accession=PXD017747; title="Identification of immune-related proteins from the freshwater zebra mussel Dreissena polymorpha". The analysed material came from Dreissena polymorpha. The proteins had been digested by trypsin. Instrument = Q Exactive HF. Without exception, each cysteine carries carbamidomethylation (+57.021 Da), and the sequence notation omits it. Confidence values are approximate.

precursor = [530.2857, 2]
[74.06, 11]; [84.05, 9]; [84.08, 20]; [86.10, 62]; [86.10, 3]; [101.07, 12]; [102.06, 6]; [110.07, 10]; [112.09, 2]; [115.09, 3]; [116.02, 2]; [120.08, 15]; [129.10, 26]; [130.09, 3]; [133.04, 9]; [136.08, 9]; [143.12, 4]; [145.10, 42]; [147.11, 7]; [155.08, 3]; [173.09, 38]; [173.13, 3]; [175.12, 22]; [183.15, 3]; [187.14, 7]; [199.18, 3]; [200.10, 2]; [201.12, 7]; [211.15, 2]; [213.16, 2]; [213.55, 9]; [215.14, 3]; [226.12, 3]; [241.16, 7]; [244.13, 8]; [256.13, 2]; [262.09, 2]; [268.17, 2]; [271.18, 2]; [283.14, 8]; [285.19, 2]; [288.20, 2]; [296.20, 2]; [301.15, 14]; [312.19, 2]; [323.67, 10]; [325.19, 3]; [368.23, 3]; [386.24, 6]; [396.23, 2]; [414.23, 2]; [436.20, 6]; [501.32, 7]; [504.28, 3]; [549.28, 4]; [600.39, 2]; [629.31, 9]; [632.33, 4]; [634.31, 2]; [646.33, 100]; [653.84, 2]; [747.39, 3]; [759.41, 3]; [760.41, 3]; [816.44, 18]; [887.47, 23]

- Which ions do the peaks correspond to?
  74.06,a1
86.10,imm L/I
112.09,imm R-NH3
133.04,imm C(cam)
145.10,a2
155.08,b2-H2O
173.09,b2
175.12,y1
183.15,int LP-CO
187.14,int LT-CO
200.10,int AAG
211.15,int LP
215.14,int LT
226.12,b3-H2O
244.13,b3
262.09,int TC
268.17,int GLP
283.14,b4-H2O
301.15,b4
312.19,int PLT
323.67,y5++
386.24,a5
396.23,b5-H2O
414.23,b5
436.20,y3
549.28,y4
629.31,y5-NH3
646.33,y5
816.44,y7
887.47,y8

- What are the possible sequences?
  TAAGLPLTCR
Probability correct: 99%
Alternative assignments: n/a